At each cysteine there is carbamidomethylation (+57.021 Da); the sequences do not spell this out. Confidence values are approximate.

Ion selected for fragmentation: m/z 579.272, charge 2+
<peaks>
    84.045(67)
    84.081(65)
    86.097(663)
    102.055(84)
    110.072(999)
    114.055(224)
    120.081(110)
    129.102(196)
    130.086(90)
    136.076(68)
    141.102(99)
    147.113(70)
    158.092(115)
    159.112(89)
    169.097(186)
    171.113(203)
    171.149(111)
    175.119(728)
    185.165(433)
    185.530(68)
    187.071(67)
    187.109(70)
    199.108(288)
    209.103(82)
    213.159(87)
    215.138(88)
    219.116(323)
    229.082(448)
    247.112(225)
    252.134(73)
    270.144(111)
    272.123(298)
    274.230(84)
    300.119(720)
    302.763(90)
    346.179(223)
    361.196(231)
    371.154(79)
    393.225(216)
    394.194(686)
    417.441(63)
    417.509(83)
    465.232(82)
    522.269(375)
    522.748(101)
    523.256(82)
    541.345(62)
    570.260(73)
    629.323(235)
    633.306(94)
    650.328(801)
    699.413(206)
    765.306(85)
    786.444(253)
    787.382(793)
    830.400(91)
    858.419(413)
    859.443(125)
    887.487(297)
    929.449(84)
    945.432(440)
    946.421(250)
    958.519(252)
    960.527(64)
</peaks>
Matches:
1. (+42.01)-ADAAHQEFAR (confident, 99%)
PTMs: acetylation on the N-terminus
Explained intensity: 54%
Bonds covered: 8 of 9
From protein: Serpin 4 (Spn42Da, Q7K8Y5)
Species: Drosophila melanogaster
Residues whose order the peaks leave open: F8-A9
Fragment matches: 175.119 -> y1; 393.225 -> y3; 522.269 -> y4; 650.328 -> y5; 787.382 -> y6; 394.194 -> y6(2+); 858.419 -> y7; 929.449 -> y8; 465.232 -> y8(2+); 522.748 -> y9(2+); 114.055 -> b1; 229.082 -> b2; 300.119 -> b3; 371.154 -> b4; 765.306 -> b7; 158.092 -> y1-17; 633.306 -> y5-17; 272.123 -> a3; 570.260 -> prec-18(2+); 187.071 -> internal-DA; 209.103 -> internal-AH; 84.045 -> imm(E-18); 102.055 -> imm(E); 110.072 -> imm(H); 120.081 -> imm(F)

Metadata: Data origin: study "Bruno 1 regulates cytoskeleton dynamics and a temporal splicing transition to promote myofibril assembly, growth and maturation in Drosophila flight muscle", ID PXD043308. This sample is of Drosophila melanogaster origin. Conditions of this sample: material: flight muscle. The peptides result from digestion with trypsin. These are HCD spectra acquired on Q Exactive HF.